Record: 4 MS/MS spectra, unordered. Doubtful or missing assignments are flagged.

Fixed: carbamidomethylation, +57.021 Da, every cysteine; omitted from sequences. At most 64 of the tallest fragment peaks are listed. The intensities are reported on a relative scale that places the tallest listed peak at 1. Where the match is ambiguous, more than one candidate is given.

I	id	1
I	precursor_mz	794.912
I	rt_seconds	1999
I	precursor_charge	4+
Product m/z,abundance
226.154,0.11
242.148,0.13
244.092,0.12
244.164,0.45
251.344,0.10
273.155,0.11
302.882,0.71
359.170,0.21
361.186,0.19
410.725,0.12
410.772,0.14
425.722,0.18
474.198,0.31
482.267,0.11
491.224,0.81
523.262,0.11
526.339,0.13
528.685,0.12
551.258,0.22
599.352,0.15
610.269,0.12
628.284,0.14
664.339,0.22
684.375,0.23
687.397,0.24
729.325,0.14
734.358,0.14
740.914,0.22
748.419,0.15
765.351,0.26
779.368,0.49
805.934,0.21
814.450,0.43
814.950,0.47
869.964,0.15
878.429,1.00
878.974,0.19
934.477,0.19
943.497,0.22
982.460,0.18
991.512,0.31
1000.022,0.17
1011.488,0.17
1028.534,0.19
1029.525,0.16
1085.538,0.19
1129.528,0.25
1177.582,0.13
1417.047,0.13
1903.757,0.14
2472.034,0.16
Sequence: LGEHNIN[Deamidated]VLEGNEQFIDAAN[Deamidated]IVKHPKFK (toss-up, 55%); else LGEHNIN[Deamidated]VLEGNEQ[Deamidated]FIDAANIVKHPKFK (long shot, 30%)
The site of the modification is ambiguous.
Precursor neutral mass: 3175.619 Da
Matched peaks (top candidate):
523.262 → a5
551.258 → b5
664.339 → b6
779.368 → b7
805.934 → y14-18^2+
814.950 → y14^2+
869.964 → y15-18^2+
878.429 → b8
878.974 → y15^2+
943.497 → y16^2+
991.512 → b9
1177.582 → b11

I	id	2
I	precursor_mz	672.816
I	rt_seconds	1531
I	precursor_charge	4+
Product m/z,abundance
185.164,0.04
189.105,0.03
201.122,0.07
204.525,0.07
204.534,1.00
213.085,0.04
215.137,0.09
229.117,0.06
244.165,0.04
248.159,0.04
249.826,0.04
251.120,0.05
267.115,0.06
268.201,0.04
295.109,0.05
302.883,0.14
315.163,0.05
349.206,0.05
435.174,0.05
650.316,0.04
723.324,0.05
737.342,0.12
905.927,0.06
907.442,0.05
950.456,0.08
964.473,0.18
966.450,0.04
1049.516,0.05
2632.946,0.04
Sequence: IDASKNEEDEGKM[Oxidation]FIGGLSWDTTK as its M+1 isotope (very likely, 90%)
Precursor neutral mass: 2687.235 Da (M+1 peak)
Order taken from the database: I1-D2, A3-N6, E7-I15, G17-L18, W20-D21, T23-K24
Matched peaks:
201.122 → a2
229.117 → b2
248.159 → y2
315.163 → b6^2+
349.206 → y3
650.316 → y5
723.324 → b13-18^2+
737.342 → y6
907.442 → y8
964.473 → y9

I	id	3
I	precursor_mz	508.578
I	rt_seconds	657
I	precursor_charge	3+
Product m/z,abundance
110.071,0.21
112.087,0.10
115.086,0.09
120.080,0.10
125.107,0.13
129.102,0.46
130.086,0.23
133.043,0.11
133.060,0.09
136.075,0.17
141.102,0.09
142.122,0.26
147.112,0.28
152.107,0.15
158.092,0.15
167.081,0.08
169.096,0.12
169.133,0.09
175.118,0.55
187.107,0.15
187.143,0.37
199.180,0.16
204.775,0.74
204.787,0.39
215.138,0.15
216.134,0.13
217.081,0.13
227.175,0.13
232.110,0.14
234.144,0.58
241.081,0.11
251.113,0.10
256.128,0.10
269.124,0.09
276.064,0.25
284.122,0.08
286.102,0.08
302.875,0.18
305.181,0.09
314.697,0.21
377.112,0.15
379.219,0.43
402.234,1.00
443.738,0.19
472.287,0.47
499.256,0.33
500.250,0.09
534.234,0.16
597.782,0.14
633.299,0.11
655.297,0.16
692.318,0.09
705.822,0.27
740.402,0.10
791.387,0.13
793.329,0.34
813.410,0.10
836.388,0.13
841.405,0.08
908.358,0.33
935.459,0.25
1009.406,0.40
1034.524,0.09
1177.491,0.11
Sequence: LTDCVVM[Dioxidation]RDPASK (very likely, 85%)
Precursor neutral mass: 1522.712 Da
Order taken from the database: M7-D9
Matched peaks:
112.087 → R-17 immonium
129.102 → y1-18
130.086 → y1-17
133.043 → C(cam) immonium
147.112 → y1
187.143 → a2
215.138 → b2
216.134 → y2-18
234.144 → y2
256.128 → internal PAS
284.122 → internal DPA
305.181 → y3
377.112 → internal TDC
402.234 → y4
534.234 → internal VM[Dioxidation]RD
597.782 → y10^2+
655.297 → y11^2+
705.822 → y12^2+
836.388 → y7
935.459 → y8
1034.524 → y9

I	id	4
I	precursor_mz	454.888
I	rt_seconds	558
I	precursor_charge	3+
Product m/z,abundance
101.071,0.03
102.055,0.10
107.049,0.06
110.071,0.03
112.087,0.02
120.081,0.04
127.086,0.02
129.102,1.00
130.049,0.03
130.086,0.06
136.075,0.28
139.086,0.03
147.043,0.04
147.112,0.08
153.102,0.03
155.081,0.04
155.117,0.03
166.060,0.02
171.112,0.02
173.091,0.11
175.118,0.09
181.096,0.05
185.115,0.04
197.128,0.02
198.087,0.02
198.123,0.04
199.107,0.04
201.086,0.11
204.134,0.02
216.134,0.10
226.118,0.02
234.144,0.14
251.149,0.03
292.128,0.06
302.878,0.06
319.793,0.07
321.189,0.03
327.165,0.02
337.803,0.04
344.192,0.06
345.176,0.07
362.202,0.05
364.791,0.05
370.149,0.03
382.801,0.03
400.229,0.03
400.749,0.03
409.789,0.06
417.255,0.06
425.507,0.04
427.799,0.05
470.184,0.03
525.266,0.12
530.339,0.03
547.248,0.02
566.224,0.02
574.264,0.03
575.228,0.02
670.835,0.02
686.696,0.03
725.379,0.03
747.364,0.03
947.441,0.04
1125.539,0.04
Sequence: SKAEAESLYQSK, carrying a sodium ion in place of a proton (+21.982 Da) at an undetermined site (very likely, 90%)
Precursor neutral mass: 1361.642 Da
Matched peaks:
101.071 → Q immonium
102.055 → E immonium
129.102 → y1-18
130.086 → y1-17
136.075 → Y immonium
147.112 → y1
173.091 → y3-17^2+
198.123 → b2-18
199.107 → b2-17
216.134 → b2
234.144 → y2
344.192 → y3-18
345.176 → y3-17
362.202 → y3
525.266 → y4
574.264 → y10^2+
725.379 → y6
947.441 → y8

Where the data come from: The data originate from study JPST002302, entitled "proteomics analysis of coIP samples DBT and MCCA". The sample comes from Mus musculus. Enzyme: trypsin. Spectra from Q Exactive, fragmentation method HCD.